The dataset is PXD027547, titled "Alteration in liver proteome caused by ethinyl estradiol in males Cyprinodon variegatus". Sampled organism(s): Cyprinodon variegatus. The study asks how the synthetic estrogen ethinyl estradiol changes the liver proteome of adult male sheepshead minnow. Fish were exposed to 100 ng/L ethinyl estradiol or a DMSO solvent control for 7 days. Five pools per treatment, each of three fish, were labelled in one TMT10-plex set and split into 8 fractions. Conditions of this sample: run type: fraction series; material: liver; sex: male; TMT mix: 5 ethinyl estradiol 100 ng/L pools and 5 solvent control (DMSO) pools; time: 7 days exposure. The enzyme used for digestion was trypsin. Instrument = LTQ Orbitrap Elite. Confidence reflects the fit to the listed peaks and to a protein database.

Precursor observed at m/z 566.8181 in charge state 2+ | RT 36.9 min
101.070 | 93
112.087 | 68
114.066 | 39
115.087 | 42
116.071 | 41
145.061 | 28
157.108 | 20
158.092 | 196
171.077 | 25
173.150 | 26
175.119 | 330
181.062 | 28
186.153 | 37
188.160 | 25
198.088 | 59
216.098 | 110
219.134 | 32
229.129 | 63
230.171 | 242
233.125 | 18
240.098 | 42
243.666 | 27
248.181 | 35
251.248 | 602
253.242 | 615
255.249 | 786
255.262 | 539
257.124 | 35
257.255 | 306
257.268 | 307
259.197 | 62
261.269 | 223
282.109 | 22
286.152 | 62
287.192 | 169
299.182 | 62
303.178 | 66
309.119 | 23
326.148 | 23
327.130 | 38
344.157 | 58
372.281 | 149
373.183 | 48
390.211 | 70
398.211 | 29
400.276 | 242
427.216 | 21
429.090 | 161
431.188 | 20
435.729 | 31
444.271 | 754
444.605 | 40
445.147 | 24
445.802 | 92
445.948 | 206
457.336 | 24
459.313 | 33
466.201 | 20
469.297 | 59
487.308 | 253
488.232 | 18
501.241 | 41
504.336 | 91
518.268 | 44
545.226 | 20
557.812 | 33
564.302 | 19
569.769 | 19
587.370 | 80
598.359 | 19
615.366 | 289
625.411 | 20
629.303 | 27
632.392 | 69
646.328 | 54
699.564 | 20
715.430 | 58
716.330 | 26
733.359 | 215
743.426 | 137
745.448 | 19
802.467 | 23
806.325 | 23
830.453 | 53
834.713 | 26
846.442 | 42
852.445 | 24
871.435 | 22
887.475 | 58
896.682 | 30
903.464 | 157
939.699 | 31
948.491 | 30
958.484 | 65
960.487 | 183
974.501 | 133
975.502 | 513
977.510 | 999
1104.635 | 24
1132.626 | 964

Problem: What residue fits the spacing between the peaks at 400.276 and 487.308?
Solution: The match is serine (S): gap 87.032, residue mass 87.032.

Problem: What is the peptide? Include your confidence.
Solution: (tmt)-GISQQSGAR
Confidence in the match: very high, 99%
Also possible: none in contention

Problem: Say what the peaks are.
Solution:
| m/z | ion |
|---|---|
| 1132.626 | precursor |
| 175.119 | y1 |
| 615.366 | b4 |
| 487.308 | b3 |
| 400.276 | b2 |
| 230.171 | intact tag |
| 733.359 | y7 |
| 158.092 | y1-NH3 |
| 287.192 | b1 |
| 372.281 | a2 |
| 743.426 | b5 |
| 216.098 | internal-SGA |
| 101.070 | imm. Q |
| 587.370 | a4 |
| 390.211 | y4 |
| 112.087 | imm. R-NH3 |
| 303.178 | y3 |
| 229.129 | y2-NH3 |
| 286.152 | y3-NH3 |
| 259.197 | a1 |
| 469.297 | b3-H2O |
| 198.088 | internal-SGA-H2O |
| 344.157 | internal-SQQ |
| 715.430 | a5 |
| 887.475 | b7 |
| 646.328 | y6 |
| 830.453 | b6 |
| 373.183 | y4-NH3 |
| 518.268 | y5 |
| 846.442 | y8 |
| 501.241 | y5-NH3 |
| 557.812 | precursor-H2O++ |
| 459.313 | a3 |
| 629.303 | y6-NH3 |
| 716.330 | y7-NH3 |
| 326.148 | internal-SQQ-H2O |
| 802.467 | a6 |
| 431.188 | internal-SQQS |
| 157.108 | y1-H2O |

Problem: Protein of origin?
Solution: Far upstream element (FUSE) binding protein 1 (A0A3Q2FW85), residues 386 to 394 (not unique: other genes encoding it, 4).

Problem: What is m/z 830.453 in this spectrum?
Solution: The ion b6 gives the peak at m/z 830.453; it corresponds to the first 6 residues (GISQQS), charge 1+.